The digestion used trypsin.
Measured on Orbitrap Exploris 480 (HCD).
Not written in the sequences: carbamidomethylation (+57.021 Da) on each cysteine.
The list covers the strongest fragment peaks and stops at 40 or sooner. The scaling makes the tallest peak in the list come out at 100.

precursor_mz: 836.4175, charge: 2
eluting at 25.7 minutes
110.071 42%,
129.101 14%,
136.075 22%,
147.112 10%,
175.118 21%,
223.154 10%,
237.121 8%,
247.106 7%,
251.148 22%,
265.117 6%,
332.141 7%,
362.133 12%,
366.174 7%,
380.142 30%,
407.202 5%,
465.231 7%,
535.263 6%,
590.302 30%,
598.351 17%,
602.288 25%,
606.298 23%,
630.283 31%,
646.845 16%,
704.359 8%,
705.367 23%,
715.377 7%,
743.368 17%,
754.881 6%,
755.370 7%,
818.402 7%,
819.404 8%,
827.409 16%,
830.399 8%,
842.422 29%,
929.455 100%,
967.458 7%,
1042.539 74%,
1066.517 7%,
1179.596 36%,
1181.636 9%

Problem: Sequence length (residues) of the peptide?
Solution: 14 residues in total.

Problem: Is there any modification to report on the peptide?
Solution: The answer is no.

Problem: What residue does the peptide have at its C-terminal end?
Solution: It is arginine (R).

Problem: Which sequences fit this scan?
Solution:
* YTDLHLSHVAQMTR: 99%

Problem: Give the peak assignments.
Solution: immonium H at 110.071; immonium Y at 136.075; y(1) at 175.118; int. LH-CO at 223.154; a(2) at 237.121; b(2)-H2O at 247.106; int. LH at 251.148; b(2) at 265.117; b(3)-H2O at 362.133; int. DLH at 366.174; b(3) at 380.142; y(3) at 407.202; y(8)++ at 465.231; y(4) at 535.263; y(10)++ at 590.302; a(5) at 602.288; y(5) at 606.298; b(5) at 630.283; y(11)++ at 646.845; y(12)++ at 704.359; y(6) at 705.367; b(6) at 743.368; y(13)++ at 754.881; parent-H2O++ at 827.409; b(7) at 830.399; y(7) at 842.422; y(8) at 929.455; b(8) at 967.458; y(9) at 1042.539; b(9) at 1066.517; y(10) at 1179.596

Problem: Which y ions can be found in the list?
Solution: y1, y3, y4, y5, y6, y7, y8, y9, y10, y11, y12 and y13.

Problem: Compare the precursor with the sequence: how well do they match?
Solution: That is an error of +0.3 ppm, since the calculated m/z is 836.4172.

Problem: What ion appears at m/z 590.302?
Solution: The annotation at m/z 590.302 is y(10)++, which stands for the last 10 residues (HLSHVAQMTR), charge 2+.